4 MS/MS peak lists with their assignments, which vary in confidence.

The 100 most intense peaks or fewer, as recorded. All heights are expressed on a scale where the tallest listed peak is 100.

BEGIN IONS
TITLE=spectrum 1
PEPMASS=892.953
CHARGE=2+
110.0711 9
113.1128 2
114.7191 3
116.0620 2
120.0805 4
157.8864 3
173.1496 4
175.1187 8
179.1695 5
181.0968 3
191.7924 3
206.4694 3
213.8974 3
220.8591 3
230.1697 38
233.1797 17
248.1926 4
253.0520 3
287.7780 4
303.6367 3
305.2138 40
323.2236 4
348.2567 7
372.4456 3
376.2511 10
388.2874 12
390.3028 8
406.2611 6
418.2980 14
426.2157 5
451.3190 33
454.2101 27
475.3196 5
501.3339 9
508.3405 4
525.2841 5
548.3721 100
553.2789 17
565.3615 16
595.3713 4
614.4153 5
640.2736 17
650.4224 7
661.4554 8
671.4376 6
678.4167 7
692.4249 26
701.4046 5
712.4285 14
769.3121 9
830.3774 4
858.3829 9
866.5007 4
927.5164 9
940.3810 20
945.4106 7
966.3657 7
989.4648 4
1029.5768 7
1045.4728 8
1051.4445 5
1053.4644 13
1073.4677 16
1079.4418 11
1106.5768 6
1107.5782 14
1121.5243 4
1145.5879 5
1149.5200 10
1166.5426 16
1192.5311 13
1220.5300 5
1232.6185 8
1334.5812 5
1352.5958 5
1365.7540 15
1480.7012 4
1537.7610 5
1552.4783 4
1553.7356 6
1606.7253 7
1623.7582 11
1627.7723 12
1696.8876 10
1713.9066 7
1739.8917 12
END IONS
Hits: {"[+304.2071]-C[+45.9877]VSW[+31.9898]SQFNK[+304.2071]": "40%"}
Observed mass: 1783.891 Da
Assignments:
y(1)	451.3190
y(2)	565.3615
y(3)	712.4285
y(5)	927.5164
y(6)	1145.5879
y(7)	1232.6185
b(1)	454.2101
b(2)	553.2789
b(4)	858.3829
b(5)	945.4106
b(6)	1073.4677
b(7)	1220.5300
b(8)	1334.5812
a(1)	426.2157
a(2)	525.2841
a(6)	1045.4728
imm. F	120.0805
cleaved tag	305.2138

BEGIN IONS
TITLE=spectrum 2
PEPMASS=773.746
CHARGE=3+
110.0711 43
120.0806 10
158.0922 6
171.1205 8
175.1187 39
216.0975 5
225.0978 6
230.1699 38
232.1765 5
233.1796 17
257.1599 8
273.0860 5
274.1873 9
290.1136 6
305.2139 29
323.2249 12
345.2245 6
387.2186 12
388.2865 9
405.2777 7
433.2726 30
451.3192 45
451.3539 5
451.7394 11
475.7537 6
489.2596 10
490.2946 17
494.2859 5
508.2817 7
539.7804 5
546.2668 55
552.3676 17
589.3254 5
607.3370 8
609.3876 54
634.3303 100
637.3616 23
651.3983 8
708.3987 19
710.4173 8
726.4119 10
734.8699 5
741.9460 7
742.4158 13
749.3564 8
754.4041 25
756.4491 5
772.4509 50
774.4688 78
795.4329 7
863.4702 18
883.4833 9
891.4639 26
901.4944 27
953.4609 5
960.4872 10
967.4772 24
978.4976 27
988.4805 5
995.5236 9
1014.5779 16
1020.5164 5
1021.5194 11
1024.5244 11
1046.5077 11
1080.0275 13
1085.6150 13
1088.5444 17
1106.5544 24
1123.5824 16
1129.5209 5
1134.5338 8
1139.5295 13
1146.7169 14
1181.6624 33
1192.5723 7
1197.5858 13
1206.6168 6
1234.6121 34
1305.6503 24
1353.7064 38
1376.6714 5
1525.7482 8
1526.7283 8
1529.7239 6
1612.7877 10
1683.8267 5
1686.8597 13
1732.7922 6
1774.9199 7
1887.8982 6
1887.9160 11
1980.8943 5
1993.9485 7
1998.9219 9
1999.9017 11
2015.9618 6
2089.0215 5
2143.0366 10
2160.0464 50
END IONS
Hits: no peptide assigned
Observed mass: 2318.216 Da

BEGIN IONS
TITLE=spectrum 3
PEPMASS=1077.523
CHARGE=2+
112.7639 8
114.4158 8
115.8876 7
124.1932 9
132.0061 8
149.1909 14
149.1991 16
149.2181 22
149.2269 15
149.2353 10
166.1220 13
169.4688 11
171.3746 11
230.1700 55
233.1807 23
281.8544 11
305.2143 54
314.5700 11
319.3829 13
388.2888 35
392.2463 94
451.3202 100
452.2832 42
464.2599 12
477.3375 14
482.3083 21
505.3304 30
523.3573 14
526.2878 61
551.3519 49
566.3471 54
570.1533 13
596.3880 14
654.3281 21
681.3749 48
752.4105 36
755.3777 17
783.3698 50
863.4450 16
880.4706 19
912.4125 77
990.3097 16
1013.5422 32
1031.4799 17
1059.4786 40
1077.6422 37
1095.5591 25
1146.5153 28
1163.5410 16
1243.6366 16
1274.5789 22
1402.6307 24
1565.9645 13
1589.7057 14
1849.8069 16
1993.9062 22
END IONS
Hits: {"[+304.2071]-SIC[+45.9877]EEFSQQADDK[+304.2071]": "90%"}
Observed mass: 2153.031 Da
Assignments:
y(1)	451.3202
y(2)	566.3471
y(3)	681.3749
y(4)	752.4105
y(5)	880.4706
y(7)	1095.5591
b(1)	392.2463
b(2)	505.3304
b(3)	654.3281
b(4)	783.3698
b(5)	912.4125
b(6)	1059.4786
b(7)	1146.5153
b(8)	1274.5789
b(9)	1402.6307
y(5)-NH3	863.4450
a(2)	477.3375
a(4)	755.3777
a(6)	1031.4799
cleaved tag	305.2143

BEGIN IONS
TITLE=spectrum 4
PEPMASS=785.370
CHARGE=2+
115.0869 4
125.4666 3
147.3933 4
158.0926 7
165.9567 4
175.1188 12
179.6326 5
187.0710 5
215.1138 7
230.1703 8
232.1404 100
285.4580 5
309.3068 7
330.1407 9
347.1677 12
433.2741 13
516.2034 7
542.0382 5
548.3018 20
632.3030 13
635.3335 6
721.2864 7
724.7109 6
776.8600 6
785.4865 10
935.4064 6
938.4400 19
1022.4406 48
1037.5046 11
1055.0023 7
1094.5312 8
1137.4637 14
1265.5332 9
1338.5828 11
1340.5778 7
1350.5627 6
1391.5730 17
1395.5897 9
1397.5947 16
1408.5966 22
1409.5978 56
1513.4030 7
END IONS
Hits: {"[TMTpro]-QDSSSEVGEN[Deamidated]GR": "99%"}
Formula: C55[13C]7H101N17[15N]2O28; Backbone bonds with an ion: 9 of 11; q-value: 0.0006; Observed mass: 1568.725 Da; Residues whose order the peaks leave open: S4-E6
Assignments:
y(1)	175.1188
y(2)	232.1404
y(3)	347.1677
y(6)	632.3030
y(9)	935.4064
y(10)	1022.4406
y(11)	1137.4637
b(1)	433.2741
b(2)	548.3018
b(3)	635.3335
b(6)	938.4400
b(7)	1037.5046
b(8)	1094.5312
y(1)-NH3	158.0926
y(2)-NH3	215.1138
y(3)-NH3	330.1407
y(5)-NH3	516.2034
p-NH3++	776.8600
internal-GE	187.0710

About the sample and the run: The analysed material came from Mus musculus. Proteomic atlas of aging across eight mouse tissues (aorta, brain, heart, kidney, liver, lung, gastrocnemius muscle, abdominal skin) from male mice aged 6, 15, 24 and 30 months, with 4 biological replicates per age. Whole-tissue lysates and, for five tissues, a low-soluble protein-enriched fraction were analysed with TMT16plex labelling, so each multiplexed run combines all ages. Digested with trypsin. Acquisition instrument: Orbitrap Fusion Lumos.